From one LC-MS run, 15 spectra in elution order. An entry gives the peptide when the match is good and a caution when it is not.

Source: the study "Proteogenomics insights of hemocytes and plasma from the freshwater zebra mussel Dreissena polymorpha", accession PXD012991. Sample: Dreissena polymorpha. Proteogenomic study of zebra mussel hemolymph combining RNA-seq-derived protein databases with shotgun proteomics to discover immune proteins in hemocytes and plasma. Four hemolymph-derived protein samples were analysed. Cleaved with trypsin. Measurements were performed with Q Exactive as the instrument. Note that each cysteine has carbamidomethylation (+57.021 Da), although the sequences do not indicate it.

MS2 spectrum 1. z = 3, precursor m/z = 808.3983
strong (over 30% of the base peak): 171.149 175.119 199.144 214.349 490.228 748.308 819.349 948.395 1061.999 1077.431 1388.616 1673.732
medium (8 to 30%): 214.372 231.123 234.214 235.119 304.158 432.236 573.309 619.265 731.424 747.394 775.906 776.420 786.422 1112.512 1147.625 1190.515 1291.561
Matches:
- VVTPSKHPSTPTLEEAEEGEER via the M+1 peak, 99%
Elemental formula: C102H164N28O40
Share of listed intensity explained: 77%
Residues the ladder does not order: P4-H7, P8-T10, G19-E20
Interpreted peaks:
ion	m/z
y1	175.119
y2	304.158
y4	490.228
y5	619.265
y6	748.308
y7	819.349
y8	948.395
y9	1077.431
y10	1190.515
y11	1291.561
y12	1388.616
y15	1673.732
y19^2	1061.999
y20^2	1112.512
b2	199.144
b7-18	731.424
a2	171.149
internal-HP	235.119

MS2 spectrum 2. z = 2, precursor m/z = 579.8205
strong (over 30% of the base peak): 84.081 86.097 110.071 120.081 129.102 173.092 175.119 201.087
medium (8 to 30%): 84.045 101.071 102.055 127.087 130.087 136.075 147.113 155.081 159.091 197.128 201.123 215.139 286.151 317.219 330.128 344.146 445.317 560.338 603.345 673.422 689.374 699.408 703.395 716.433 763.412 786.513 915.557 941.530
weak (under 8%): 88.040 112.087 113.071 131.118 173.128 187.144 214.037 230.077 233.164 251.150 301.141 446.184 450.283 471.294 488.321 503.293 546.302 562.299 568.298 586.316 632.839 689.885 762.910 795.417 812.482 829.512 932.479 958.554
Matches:
- AEEILDK[+43.0058]GLK, 90%
Elemental formula: C50H87N13O18
Share of listed intensity explained: 52%
Residues the ladder does not order: A1-E2, G8-L9
Interpreted peaks:
ion	m/z
y1	147.113
y3	317.219
y4	488.321
y5	603.345
y6	716.433
y7	829.512
y8	958.554
b2	201.087
b3	330.128
y1-18	129.102
y1-17	130.087
y4-17	471.294
y5-17	586.316
y6-17	699.408
y7-17	812.482
y8-17	941.530
a2	173.092
Imm-E-18	84.045
Imm-K-17	84.081
Imm-L/I	86.097
Imm-D	88.040
Imm-E	102.055

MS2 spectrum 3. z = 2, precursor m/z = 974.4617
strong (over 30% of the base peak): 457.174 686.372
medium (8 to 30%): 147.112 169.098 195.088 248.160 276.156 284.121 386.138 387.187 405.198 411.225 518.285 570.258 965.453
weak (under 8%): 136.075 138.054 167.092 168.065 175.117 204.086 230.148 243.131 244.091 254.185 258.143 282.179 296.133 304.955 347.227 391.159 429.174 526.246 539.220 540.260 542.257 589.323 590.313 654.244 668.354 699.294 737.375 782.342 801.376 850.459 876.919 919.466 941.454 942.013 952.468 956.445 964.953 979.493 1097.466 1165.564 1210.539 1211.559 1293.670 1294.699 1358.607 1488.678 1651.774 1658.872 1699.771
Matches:
- GHTNEDKWEIFNEVTK via the M+1 peak, 90%
Elemental formula: C86H127N23O29
Share of listed intensity explained: 26%
Residues the ladder does not order: G1-H2, N4-E5, N12-E13
Interpreted peaks:
ion	m/z
y1	147.112
y2	248.160
y3	347.227
y5	590.313
y6	737.375
y7	850.459
y8	979.493
y9	1165.564
y10	1293.670
y13	1651.774
y14^2	876.919
b2	195.088
b3	296.133
b5	539.220
b6	654.244
b7	782.342
b9	1097.466
b10	1210.539
b14	1699.771
y2-18	230.148
a2	167.092
prec-18^2	964.953
prec-17^2	965.453
internal-FNE	391.159

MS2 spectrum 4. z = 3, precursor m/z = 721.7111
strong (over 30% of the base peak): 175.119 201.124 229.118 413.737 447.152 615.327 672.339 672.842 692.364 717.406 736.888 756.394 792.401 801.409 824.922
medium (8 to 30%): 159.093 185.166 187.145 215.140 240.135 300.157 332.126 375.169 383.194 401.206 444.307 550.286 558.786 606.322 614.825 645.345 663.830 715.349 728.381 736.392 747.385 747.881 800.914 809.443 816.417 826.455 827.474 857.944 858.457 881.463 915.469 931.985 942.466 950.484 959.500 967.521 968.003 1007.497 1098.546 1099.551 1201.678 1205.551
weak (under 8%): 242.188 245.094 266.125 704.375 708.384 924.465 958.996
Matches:
- DLATIHQLCATHLEDLRR via the M+1 peak, 90%
Elemental formula: C91H152N30O29S
Share of listed intensity explained: 44%
Residues the ladder does not order: D1-L2, L8-D15, L16-R17
Interpreted peaks:
ion	m/z
y1	175.119
y3	444.307
y11^2	692.364
y12^2	756.394
y13^2	824.922
y14^2	881.463
y15^2	931.985
y16^2	967.521
y16^3	645.345
b2	229.118
b3	300.157
b4	401.206
y12-18^2	747.385
y12-17^2	747.881
y13-17^2	816.417
y16-17^2	958.996
b4-18	383.194
b12-18^2	672.339
a2	201.124
b12-18^2 13C	672.842
y16-17^2 13C	959.500

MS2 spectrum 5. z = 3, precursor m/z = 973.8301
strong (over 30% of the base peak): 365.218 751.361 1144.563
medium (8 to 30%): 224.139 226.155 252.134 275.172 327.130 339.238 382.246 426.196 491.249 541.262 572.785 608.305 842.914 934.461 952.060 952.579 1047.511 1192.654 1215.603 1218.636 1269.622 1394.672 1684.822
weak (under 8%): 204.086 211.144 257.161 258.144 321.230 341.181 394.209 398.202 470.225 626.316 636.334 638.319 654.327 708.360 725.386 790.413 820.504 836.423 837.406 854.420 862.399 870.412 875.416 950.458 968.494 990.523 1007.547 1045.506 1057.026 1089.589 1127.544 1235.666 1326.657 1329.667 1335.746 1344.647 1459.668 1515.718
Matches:
- K[+43.0058]PLPDNVSIVEPKDEAPPAQPYSEQK, 65%
- [+43.0058]-KPLPDNVSIVEPKDEAPPAQPYSEQK, 25%
Interpreted peaks (first sequence):
ion	m/z
y2	275.172
y4	491.249
y6	751.361
y8	950.458
y9	1047.511
y10	1144.563
y10^2	572.785
y11	1215.603
y11^2	608.305
y12	1344.647
y13	1459.668
y15	1684.822
y15^2	842.914
y19^2	1057.026
y23^2	1269.622
b3	382.246
b6	708.360
b9	1007.547
b11	1235.666
y2-18	257.161
y2-17	258.144
y7-17	862.399
y10-17	1127.544
b2-17	252.134
b3-17	365.218
b7-17	790.413
b9-17	990.523
b10-17	1089.589
b11-17	1218.636
internal-PL	211.144
internal-PK	226.155
internal-PDN	327.130
internal-PKD	341.181
internal-PPAQ	394.209
internal-PDNV	426.196
internal-EPKD	470.225
internal-PKDEA	541.262
internal-PDNVSI	626.316
internal-PLPDNV	636.334
internal-PKDEAP	638.319
internal-PPAQPY	654.327

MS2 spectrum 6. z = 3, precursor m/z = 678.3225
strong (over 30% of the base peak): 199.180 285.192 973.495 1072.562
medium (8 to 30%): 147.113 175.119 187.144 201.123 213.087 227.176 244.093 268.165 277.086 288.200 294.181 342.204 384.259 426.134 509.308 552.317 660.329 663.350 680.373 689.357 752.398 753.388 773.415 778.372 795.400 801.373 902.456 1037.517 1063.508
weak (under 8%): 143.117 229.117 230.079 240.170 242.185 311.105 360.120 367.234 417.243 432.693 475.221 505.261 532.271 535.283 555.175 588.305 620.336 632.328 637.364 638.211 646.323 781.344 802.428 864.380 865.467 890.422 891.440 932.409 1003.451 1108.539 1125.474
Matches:
- LIDYM[+15.9949]ETAGDIDQSK[+43.0058]FK, 90%
Elemental formula: C88H137N21O32S
Share of listed intensity explained: 29%
Residues the ladder does not order: M5-E6, T7-D10, S14-K15
Interpreted peaks:
ion	m/z
y1	147.113
y2	294.181
y4	552.317
y5	680.373
y6	795.400
b2	227.176
b3	342.204
b4	505.261
b6	781.344
b10	1125.474
y4-17	535.283
y5-17	663.350
y6-17	778.372
y9-17	1063.508
b5-64	588.305
b7-18	864.380
a2	199.180
internal-AGD	244.093
internal-DYM[+15.9949]	426.134
internal-DYM[+15.9949]E	555.175

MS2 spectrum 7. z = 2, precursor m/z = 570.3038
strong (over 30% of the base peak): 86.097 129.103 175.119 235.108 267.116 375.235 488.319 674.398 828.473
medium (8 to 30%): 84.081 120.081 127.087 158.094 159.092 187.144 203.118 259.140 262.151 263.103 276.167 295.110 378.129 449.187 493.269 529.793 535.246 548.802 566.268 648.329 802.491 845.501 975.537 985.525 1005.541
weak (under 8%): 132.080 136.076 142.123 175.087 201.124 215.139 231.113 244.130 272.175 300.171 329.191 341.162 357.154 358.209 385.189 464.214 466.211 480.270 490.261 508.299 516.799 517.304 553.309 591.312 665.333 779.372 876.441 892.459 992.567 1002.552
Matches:
- M[+15.9949]FK[+43.0058]WLVTR, 90%
Elemental formula: C53H82N14O12S
Share of listed intensity explained: 57%
Residues the ladder does not order: none
Interpreted peaks:
ion	m/z
y1	175.119
y2	276.167
y3	375.235
y4	488.319
y5	674.398
y6	845.501
y7	992.567
b2	295.110
b3	466.211
y1-17	158.094
y2-17	259.140
y3-17	358.209
y5-17^2	329.191
y6-17	828.473
y7-17	975.537
b2-64	231.113
b3-17	449.187
a2	267.116
internal-VT	201.124
internal-WL-28	272.175
internal-WL	300.171
Imm-L/I	86.097
Imm-F	120.081
Imm-W	159.092

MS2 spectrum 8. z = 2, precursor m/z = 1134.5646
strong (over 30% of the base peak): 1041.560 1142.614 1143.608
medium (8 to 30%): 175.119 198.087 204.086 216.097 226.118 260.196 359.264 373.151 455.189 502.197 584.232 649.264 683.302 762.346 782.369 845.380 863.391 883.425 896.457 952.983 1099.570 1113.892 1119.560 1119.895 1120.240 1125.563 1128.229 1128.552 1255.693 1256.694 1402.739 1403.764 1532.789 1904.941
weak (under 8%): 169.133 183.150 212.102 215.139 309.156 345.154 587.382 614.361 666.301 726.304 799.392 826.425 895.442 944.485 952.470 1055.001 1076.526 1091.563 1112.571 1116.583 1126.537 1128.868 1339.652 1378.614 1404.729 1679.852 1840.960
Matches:
- NTFPQM[+15.9949]EFLTPGNADEVVLK via the M+2 peak, 98%
Elemental formula: C101H156N24O33S
Share of listed intensity explained: 50%
Residues the ladder does not order: P4-E7, P11-D15, E16-V17, L19-K20
Interpreted peaks:
ion	m/z
y2	260.196
y3	359.264
y5	587.382
y10	1041.560
y11	1142.614
y12	1255.693
y13	1402.739
y17^2	952.470
y19^2	1076.526
b2	216.097
y11-17	1125.563
y16-17^2	895.442
b2-18	198.087
b3-18	345.154
internal-PQM[+15.9949]	373.151
internal-PGNAD	455.189
internal-PQM[+15.9949]E	502.197
internal-PGNADE	584.232
internal-PQM[+15.9949]EF	649.264
internal-PQM[+15.9949]EFL	762.346
y11 13C	1143.608
y12 13C	1256.694

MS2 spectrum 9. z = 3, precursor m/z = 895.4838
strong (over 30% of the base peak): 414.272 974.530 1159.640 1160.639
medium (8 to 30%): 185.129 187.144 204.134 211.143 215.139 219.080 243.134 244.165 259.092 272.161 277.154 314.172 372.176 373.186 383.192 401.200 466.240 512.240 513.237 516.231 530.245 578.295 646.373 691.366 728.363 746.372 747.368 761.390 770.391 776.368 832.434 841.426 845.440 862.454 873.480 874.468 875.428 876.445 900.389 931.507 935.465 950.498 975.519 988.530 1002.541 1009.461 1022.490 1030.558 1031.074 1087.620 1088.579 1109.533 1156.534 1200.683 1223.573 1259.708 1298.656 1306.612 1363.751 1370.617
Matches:
- IENHEGVKRFDEILAVADGIMVAR via the M+2 peak, 75%
- IEN[+0.9840]HEGVKRFDEILAVADGIMVAR via the M+1 peak, 10%
Interpreted peaks (first sequence):
ion	m/z
y6	646.373
y7	761.390
y8	832.434
y9	931.507
y10	1002.541
y19^2	1030.558
b2	243.134
b15^2	876.445
a2	215.139

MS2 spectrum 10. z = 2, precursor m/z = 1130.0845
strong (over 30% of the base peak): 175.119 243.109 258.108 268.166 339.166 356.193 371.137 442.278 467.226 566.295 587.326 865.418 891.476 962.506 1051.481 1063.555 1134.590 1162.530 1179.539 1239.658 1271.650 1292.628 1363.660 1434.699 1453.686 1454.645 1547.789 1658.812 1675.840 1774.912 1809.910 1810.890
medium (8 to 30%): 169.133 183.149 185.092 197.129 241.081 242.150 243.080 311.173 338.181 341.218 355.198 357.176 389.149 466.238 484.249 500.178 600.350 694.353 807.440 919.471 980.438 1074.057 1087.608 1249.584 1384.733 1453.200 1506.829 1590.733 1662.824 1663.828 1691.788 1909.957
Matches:
- QNLQVQLAALQADYDNLNAR via the M+1 peak, 99%
Elemental formula: C96H156N30O33
Share of listed intensity explained: 49%
Residues the ladder does not order: Q1-N2, Y14-D15, N16-A19
Interpreted peaks:
ion	m/z
y1	175.119
y5	587.326
y7	865.418
y8	980.438
y9	1051.481
y10	1179.539
y11	1292.628
y12	1363.660
y13	1434.699
y14	1547.789
y15	1675.840
y16	1774.912
b2	243.109
b3	356.193
b4	484.249
y15-17	1658.812
b3-18	338.181
b3-17	339.166
b4-18	466.238
b4-17	467.226
b5-17	566.295
b6-17	694.353
b7-17	807.440
internal-LQ	242.150
internal-LQV	341.218

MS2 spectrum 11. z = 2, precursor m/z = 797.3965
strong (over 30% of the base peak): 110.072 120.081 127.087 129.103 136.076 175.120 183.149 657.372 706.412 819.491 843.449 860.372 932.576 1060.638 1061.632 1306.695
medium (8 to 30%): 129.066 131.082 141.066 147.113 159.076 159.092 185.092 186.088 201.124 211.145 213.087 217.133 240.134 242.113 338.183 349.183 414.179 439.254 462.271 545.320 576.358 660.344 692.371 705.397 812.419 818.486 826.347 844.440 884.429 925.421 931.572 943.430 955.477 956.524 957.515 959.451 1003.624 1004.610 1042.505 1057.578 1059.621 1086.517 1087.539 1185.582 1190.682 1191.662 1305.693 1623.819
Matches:
- DGTDFTIWGSGAPLR via the M+1 peak, 70%
Interpreted peaks:
ion	m/z
y1	175.120
y7	657.372
y8	843.449
y9	956.524
y10	1057.578
y12^2	660.344
Imm-F	120.081
Imm-W	159.092

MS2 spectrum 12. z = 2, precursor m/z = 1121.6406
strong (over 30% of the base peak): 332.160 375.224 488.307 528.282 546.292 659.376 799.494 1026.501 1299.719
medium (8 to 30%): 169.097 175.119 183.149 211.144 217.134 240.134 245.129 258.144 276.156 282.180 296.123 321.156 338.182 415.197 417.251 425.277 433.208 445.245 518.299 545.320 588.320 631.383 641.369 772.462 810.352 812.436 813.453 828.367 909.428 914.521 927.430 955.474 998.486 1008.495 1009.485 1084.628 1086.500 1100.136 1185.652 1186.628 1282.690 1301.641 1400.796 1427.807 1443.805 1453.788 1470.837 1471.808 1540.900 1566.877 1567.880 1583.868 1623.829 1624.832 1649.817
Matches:
- IPAYTIIK[+43.0058]NTGIDPTIIVEK, 90%
Elemental formula: C103H172N24O31
Share of listed intensity explained: 56%
Residues the ladder does not order: I1-P2, N9-T10, G11-I12, P14-I16, E19-K20
Interpreted peaks:
ion	m/z
y2	276.156
y3	375.224
y4	488.307
y7	799.494
y8	914.521
y10	1084.628
y12	1299.719
b2	211.144
b3	282.180
b4	445.245
b5	546.292
b6	659.376
b7	772.462
y2-18	258.144
y12-17	1282.690
y13-17	1453.788
y14-17	1566.877
b5-18	528.282
b6-18	641.369
b15-18^2	812.436
a2	183.149
a4	417.251
a5	518.299
a6	631.383
internal-PA	169.097
internal-PAY	332.160
internal-PTII	425.277
internal-PAYT	433.208
y14-17 13C	1567.880

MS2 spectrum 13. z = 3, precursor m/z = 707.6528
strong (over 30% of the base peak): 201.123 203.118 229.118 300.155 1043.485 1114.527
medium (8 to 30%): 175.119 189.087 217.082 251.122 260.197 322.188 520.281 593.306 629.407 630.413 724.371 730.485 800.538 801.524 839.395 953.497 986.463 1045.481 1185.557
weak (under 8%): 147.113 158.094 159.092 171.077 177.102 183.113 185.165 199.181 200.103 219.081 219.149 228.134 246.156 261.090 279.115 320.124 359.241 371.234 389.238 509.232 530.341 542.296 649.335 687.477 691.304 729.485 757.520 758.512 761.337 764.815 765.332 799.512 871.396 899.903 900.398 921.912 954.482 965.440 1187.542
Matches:
- FMTFGNIPVPGVDDAAEFR + a calcium ion in place of two protons (+37.947 Da) (site open), 40%
Interpreted peaks:
ion	m/z
y1	175.119
y2	322.188
y5	593.306
y16^2	871.396
y17^2	921.912
b2	279.115
y1-17	158.094
y6-17	691.304
a2	251.122

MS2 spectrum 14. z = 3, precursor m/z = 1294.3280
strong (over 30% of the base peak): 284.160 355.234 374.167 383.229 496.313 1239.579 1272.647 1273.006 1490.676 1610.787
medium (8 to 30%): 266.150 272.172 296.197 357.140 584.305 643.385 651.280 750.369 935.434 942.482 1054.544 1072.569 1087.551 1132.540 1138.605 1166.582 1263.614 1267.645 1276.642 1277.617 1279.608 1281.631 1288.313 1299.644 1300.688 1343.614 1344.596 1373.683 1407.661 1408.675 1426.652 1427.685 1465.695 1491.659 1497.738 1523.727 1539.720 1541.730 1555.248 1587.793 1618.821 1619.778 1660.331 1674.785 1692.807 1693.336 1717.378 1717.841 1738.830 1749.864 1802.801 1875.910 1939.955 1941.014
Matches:
- SPVVIFKDADLDKVVELAHQALFFNM[+15.9949]GQVCTAGSR via the M+2 peak, 65%
- SPVVIFKDADLDKVVELAHQ[+0.9840]ALFFNM[+15.9949]GQVCTAGSR via the M+1 peak, 15%
- SPVVIFKDADLDKVVELAHQALFFN[+0.9840]M[+15.9949]GQVCTAGSR via the M+1 peak, 10%
Interpreted peaks (first sequence):
ion	m/z
y6	651.280
y7	750.369
y9	935.434
y13	1490.676
y15	1674.785
y16	1802.801
y29^2	1618.821
b3	284.160
b4	383.229
b5	496.313
b6	643.385
b10	1072.569
b12	1300.688
b21^2	1138.605
y13-64	1426.652
y16-64	1738.830
y23-17^2	1281.631
b3-18	266.150
b10-18	1054.544
a4	355.234
internal-PVV	296.197

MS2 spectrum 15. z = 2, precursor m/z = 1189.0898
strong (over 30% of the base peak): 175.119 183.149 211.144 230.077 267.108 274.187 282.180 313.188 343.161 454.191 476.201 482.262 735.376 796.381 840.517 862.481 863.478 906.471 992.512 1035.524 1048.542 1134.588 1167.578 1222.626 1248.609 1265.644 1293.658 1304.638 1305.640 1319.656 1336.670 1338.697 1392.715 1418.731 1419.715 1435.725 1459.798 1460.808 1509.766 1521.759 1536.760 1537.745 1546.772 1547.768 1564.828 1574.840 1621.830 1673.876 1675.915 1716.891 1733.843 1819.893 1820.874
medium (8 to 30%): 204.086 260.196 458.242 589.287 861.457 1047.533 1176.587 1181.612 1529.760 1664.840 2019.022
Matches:
- VVNMLSGEELGAEWTWSQALR via the M+1 peak, 90%
Elemental formula: C105H162N28O33S
Share of listed intensity explained: 20%
Residues the ladder does not order: V1-N3, M4-L5, S6-E8, E9-L10, G11-A12, T15-L20
Interpreted peaks:
ion	m/z
y1	175.119
y7	861.457
y8	1047.533
y9	1176.587
y11	1304.638
y13	1546.772
y16	1819.893
b3	313.188
y13-17	1529.760
y8 13C	1048.542
y11 13C	1305.640
y13 13C	1547.768